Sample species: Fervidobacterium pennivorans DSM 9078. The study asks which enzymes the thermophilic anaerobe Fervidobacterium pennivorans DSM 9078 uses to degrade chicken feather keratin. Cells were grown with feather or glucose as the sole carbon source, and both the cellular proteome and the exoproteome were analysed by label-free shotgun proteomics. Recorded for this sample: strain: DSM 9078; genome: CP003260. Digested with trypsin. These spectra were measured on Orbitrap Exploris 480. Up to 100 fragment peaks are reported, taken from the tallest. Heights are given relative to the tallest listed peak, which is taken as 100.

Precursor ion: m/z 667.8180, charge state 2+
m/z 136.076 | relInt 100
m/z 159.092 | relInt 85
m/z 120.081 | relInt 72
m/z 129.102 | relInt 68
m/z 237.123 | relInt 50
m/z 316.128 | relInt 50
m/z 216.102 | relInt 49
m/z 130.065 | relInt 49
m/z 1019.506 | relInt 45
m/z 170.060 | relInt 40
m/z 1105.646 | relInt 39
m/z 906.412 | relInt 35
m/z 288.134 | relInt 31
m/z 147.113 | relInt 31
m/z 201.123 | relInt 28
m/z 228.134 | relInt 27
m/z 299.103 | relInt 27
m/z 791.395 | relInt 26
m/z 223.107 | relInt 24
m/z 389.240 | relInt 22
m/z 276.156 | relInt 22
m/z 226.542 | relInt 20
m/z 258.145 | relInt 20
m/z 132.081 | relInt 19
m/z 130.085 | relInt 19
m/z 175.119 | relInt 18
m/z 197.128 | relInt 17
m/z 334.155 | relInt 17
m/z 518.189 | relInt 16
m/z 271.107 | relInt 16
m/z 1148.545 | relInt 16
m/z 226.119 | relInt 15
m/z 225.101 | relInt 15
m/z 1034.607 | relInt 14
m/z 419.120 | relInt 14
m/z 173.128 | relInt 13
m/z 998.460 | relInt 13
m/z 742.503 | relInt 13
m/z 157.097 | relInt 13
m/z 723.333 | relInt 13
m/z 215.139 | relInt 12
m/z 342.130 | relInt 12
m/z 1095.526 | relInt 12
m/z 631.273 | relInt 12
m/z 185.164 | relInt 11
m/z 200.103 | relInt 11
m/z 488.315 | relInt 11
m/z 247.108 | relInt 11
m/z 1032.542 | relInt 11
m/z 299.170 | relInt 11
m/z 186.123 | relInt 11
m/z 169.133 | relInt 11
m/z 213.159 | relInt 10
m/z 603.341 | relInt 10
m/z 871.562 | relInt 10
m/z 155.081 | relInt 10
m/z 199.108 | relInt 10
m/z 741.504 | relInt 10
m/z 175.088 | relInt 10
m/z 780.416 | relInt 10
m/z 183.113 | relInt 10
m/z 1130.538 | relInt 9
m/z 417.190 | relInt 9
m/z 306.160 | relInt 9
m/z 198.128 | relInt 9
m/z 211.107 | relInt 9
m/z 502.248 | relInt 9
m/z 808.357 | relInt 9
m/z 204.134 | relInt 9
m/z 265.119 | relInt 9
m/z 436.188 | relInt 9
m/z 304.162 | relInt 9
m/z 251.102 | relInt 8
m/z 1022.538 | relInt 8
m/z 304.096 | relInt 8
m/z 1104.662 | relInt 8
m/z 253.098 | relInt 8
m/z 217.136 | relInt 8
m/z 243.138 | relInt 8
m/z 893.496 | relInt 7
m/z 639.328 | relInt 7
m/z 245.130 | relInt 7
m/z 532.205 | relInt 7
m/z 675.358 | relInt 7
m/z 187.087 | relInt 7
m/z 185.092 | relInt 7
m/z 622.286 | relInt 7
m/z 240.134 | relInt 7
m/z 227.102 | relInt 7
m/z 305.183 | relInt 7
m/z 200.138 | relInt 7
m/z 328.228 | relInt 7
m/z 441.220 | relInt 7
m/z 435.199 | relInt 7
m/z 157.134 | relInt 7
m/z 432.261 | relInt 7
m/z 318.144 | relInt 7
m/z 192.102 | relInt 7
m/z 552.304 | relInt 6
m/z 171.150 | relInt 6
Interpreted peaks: 147.11 -> y1, 276.16 -> y2, 389.24 -> y3, 603.34 -> y5, 791.40 -> y7, 1019.51 -> y9, 1148.55 -> y10, 316.13 -> b2, 129.10 -> y1-H2O, 130.09 -> y1-NH3, 258.15 -> y2-H2O, 1130.54 -> y10-H2O, 288.13 -> a2, 304.10 -> int DGM, 419.12 -> int DGMD, 159.09 -> Imm-W
Assignment: WEIDGMDVIEK, probability 0.99
Molecular formula: C59H91N13O20S
Backbone bonds with an ion: 7 of 10
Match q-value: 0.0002
Organism: Fervidobacterium pennivorans
Likely co-fragmented peptide: SPQELLDYIEK [z=2] - 185.09 -> b2, 552.30 -> y4, 780.42 -> y6, 893.50 -> y7, 1022.54 -> y8